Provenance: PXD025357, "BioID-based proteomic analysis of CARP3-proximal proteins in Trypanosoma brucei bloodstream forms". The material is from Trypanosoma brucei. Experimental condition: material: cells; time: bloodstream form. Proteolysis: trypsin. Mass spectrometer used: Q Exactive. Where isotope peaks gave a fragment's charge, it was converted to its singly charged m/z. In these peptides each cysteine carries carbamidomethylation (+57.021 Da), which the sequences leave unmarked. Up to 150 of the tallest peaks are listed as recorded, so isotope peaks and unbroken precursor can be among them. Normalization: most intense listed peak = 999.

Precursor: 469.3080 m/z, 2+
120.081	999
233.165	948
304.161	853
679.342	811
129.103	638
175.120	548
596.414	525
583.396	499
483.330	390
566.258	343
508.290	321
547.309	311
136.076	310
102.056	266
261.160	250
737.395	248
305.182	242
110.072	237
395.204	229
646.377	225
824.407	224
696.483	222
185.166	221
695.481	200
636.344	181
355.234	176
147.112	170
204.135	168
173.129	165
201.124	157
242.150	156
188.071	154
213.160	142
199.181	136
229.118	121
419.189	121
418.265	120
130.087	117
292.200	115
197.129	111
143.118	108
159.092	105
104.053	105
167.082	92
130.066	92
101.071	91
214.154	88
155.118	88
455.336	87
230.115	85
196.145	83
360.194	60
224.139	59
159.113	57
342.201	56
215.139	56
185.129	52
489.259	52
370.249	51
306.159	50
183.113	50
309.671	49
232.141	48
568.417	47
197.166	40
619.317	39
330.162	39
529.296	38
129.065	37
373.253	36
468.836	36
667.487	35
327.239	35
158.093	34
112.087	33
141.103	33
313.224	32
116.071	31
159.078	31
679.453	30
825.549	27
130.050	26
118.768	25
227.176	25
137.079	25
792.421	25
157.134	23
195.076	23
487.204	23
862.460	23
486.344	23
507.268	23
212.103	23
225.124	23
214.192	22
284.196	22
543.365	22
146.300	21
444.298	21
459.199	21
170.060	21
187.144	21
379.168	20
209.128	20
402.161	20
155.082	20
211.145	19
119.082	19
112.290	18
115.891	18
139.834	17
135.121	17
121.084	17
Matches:
1. QLLPLVVR	55%
Fragment matches:
175.120	y1
583.396	y5
696.483	y6
355.234	b3
242.150	b2
292.200	y5++
101.071	a1
214.154	a2
224.139	b2-H2O
373.253	y3
327.239	a3
158.093	y1-NH3
112.087	R-NH3 immonium
679.453	y6-NH3
486.344	y4
225.124	b2-NH3